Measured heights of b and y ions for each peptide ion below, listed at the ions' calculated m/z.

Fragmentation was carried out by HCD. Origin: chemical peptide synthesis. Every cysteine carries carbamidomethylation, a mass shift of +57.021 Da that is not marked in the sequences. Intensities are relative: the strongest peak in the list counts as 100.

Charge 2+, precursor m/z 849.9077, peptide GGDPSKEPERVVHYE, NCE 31
- 735.373:100 y(12) 2+
- 448.183:84 y(3)
- 311.124:57 y(2)
- 694.849:48 b(13) 2+
- 671.299:31 b(7)
- 230.077:22 b(3)
- 414.162:16 b(5)
- 643.330:15 y(10) 2+
- 802.421:15 y(6)
- 327.130:13 b(4)
- 686.846:13 y(11) 2+
- 776.381:11 b(14) 2+
- 626.320:11 b(12) 2+
- 547.251:9 y(4)
- 527.252:8 b(10) 2+
- 148.060:7 y(1)
- 576.786:7 b(11) 2+
- 115.050:7 b(2)
- 542.257:6 b(6)
- 514.762:6 y(8) 2+

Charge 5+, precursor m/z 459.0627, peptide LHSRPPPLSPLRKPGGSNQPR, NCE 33
- 272.172:100 y(2)
- 251.150:46 b(2)
- 653.871:42 y(12) 2+
- 697.387:36 y(13) 2+
- 393.224:35 b(7) 2+
- 400.230:27 y(3)
- 175.119:24 y(1)
- 449.767:22 b(8) 2+
- 344.698:20 b(6) 2+
- 514.273:20 y(4)
- 493.283:17 b(9) 2+
- 436.249:16 y(12) 3+
- 296.172:12 b(5) 2+
- 465.260:10 y(13) 3+
- 535.306:9 y(15) 3+
- 494.283:9 b(4)
- 753.929:9 y(14) 2+
- 631.359:9 b(18) 3+
- 567.657:8 y(16) 3+
- 681.052:8 y(19) 3+
- 802.455:8 y(15) 2+
- 541.809:8 b(10) 2+
- 600.008:7 y(17) 3+
- 593.344:7 b(17) 3+
- 247.645:7 b(4) 2+
- 136.589:6 y(2) 2+
- 605.344:5 y(11) 2+
- 601.305:5 y(5)
- 812.401:4 y(8)
- 658.327:3 y(6)
- 564.334:3 b(16) 3+
- 715.348:3 y(7)
- 451.270:3 b(12) 3+
- 899.508:3 y(17) 2+
- 785.442:2 b(7)
- 898.526:2 b(8)
- 548.802:2 y(10) 2+
- 406.704:2 y(8) 2+
- 688.389:2 b(6)
- 338.182:2 b(3)
- 591.336:2 b(5)
- 850.981:2 y(16) 2+
- 493.968:2 b(13) 3+
- 257.640:2 y(4) 2+
- 329.191:1 b(9) 3+

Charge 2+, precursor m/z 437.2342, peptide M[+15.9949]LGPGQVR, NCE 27
- 613.342:100 y(6)
- 556.320:45 y(5)
- 261.127:32 b(2)
- 318.148:12 b(3)
- 726.426:11 y(7)
- 274.187:6 y(2)
- 278.664:4 y(5) 2+
- 175.119:4 y(1)
- 459.267:4 y(4)
- 307.174:3 y(6) 2+
- 402.246:1 y(3)
- 363.716:1 y(7) 2+
- 699.349:1 b(7)

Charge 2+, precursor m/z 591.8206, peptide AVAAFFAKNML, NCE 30
- 171.113:100 b(2)
- 242.150:89 b(3)
- 576.317:40 y(5)
- 132.102:36 y(1)
- 1012.528:36 y(9)
- 723.386:34 y(6)
- 313.187:33 b(4)
- 870.454:33 y(7)
- 505.280:31 y(4)
- 920.499:31 b(9)
- 941.491:14 y(8)
- 460.255:14 b(5)
- 263.142:11 y(2)
- 678.361:9 b(7)

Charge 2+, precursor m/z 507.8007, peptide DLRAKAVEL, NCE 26
- 450.287:100 y(8) 2+
- 442.253:67 b(8) 2+
- 754.457:31 b(7)
- 377.732:22 b(7) 2+
- 261.145:16 y(2)
- 655.389:12 b(6)
- 229.118:12 b(2)
- 584.352:11 b(5)
- 132.102:8 y(1)
- 393.745:5 y(7) 2+
- 385.219:4 b(3)
- 360.213:4 y(3)
- 883.500:4 b(8)
- 456.257:3 b(4)
- 328.198:3 b(6) 2+
- 431.250:1 y(4)
- 630.382:1 y(6)
- 786.483:1 y(7)
- 559.345:1 y(5)
- 292.679:1 b(5) 2+